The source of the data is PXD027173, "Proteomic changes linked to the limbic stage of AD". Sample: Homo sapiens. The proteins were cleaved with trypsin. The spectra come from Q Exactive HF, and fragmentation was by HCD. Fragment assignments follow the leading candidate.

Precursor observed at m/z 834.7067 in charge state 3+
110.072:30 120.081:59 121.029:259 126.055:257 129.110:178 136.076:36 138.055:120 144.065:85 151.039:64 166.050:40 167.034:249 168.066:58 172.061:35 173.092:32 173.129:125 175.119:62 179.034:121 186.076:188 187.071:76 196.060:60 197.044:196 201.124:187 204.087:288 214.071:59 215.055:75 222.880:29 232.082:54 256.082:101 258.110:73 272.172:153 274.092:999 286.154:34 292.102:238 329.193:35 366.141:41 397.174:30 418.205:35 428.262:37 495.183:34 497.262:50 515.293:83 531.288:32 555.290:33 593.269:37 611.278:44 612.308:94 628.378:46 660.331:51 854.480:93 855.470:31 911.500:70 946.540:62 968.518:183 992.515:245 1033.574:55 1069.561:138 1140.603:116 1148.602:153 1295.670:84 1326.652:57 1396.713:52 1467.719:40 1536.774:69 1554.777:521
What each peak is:
175.12 y1
272.17 y2
428.26 y4
515.29 y5
628.38 y6
854.48 y8
911.50 y9
968.52 y10
1069.56 y11
1140.60 y12
397.17 b4-H2O
201.12 a2
138.06 ox HexNAc fragment
144.07 ox HexNAc fragment
168.07 ox HexNAc-2H2O
186.08 ox HexNAc-H2O
204.09 ox HexNAc
274.09 ox NeuAc-H2O
292.10 ox NeuAc
366.14 ox HexHexNAc
1554.78 Y0
173.09 internal AT
187.07 internal GE
258.11 internal GEA
Matches:
1. EVGEATGGPELSGVPR, carrying O-linked sugar of composition HexNAc1Hex1NeuAc2 (+947.323 Da) at an undetermined site, 90%
Precursor neutral mass: 2501.098 Da